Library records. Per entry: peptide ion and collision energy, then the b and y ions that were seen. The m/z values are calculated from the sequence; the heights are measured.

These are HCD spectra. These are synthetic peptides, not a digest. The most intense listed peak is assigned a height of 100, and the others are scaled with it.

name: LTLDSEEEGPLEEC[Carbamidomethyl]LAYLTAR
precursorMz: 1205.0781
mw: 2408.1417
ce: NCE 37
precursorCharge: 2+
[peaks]
175.119	36 = y1+
215.139	39 = b2+
246.156	15 = y2+
347.204	32 = y3+
443.250	12 = b4+
460.288	32 = y4+
530.282	5 = b5+
623.351	40 = y5+
694.388	29 = y6+
788.367	4 = b7+
807.472	17 = y7+
967.503	42 = y8+
1096.546	51 = y9+
1225.588	35 = y10+
1338.672	8 = y11+
1435.725	66 = y12+
1492.746	100 = y13+
1621.789	30 = y14+
1750.832	16 = y15+
1879.874	4 = y16+
1966.906	6 = y17+
END

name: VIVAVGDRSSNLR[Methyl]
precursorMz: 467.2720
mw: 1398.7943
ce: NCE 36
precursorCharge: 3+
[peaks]
189.135	13 = y1+
213.160	17 = b2+
302.219	1 = y2+
312.228	1 = b3+
373.717	17 = y6++
459.741	7 = y8++
503.294	2 = y4+
509.275	13 = y9++
544.794	41 = y10++
590.326	7 = y5+
594.328	100 = y11++
650.870	16 = y12++
918.475	1 = y8+
1017.544	2 = y9+
END

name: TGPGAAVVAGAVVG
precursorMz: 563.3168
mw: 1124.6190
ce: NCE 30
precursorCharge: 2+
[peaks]
159.076	3 = b2+
175.108	88 = y2+
274.176	5 = y3+
384.188	8 = b5+
455.225	10 = b6+
554.293	25 = b7+
653.362	19 = b8+
724.399	17 = b9+
781.420	30 = b10+
852.457	100 = b11+
951.526	65 = b12+
END

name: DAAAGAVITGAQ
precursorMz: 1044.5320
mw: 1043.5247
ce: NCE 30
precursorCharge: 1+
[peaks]
147.076	12 = y1+
187.071	2 = b2+
218.114	6 = y2+
258.108	11 = b3+
275.135	7 = y3+
329.146	10 = b4+
376.183	20 = y4+
386.167	20 = b5+
457.204	100 = b6+
489.267	18 = y5+
556.273	73 = b7+
588.335	4 = y6+
669.357	13 = b8+
770.404	5 = b9+
827.426	3 = b10+
898.463	2 = b11+
END

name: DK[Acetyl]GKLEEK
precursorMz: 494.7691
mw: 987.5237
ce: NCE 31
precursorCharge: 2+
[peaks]
147.113	77 = y1+
276.155	42 = y2+
286.140	40 = b2+
343.161	17 = b3+
405.198	8 = y3+
437.256	73 = y7++
471.256	4 = b4+
518.282	19 = y4+
584.340	7 = b5+
646.377	19 = y5+
703.398	100 = y6+
713.383	33 = b6+
842.425	25 = b7+
END

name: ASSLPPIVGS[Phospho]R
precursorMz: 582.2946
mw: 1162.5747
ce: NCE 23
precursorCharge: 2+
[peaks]
159.076	2 = b2+
175.119	2 = y1+
246.108	7 = b3+
359.193	15 = b4+
399.139	2 = y3+
403.202	56 = y7++
456.245	3 = b5+
459.744	3 = y8++
498.207	2 = y4+
503.260	3 = y9++
666.382	1 = b7+
765.451	3 = b8+
805.397	100 = y7+
918.481	2 = y8+
1005.513	3 = y9+
END

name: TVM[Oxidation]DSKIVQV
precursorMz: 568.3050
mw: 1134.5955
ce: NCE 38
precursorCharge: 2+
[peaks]
118.086	51 = y1+
201.123	100 = b2+
246.145	42 = y2+
345.213	8 = y3+
348.159	19 = b3+
550.218	25 = b5+
673.424	18 = y6+
678.313	21 = b6+
788.451	11 = y7+
791.397	34 = b7+
890.465	9 = b8+
935.487	19 = y8+
END

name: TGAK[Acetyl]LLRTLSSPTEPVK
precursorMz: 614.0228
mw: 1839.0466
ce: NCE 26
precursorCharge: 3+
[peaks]
147.113	12 = y1+
159.076	29 = b2+
230.114	10 = b3+
335.692	21 = y6++
343.234	23 = y3+
379.208	9 = y7++
391.748	22 = b7++
400.219	19 = b4+
422.724	2 = y8++
442.272	38 = b8++
472.277	2 = y4+
498.814	17 = b9++
513.303	10 = b5+
542.330	12 = b10++
573.324	5 = y5+
585.846	4 = b11++
607.841	36 = y11++
626.387	5 = b6+
664.383	60 = y12++
670.377	43 = y6+
720.925	100 = y13++
749.417	5 = b14++
757.409	26 = y7+
782.488	7 = b7+
805.977	73 = y14++
841.496	64 = y15++
844.441	94 = y8+
870.007	49 = y16++
883.536	18 = b8+
957.525	5 = y9+
996.620	8 = b9+
1058.573	10 = y10+
1083.652	6 = b10+
1170.684	8 = b11+
END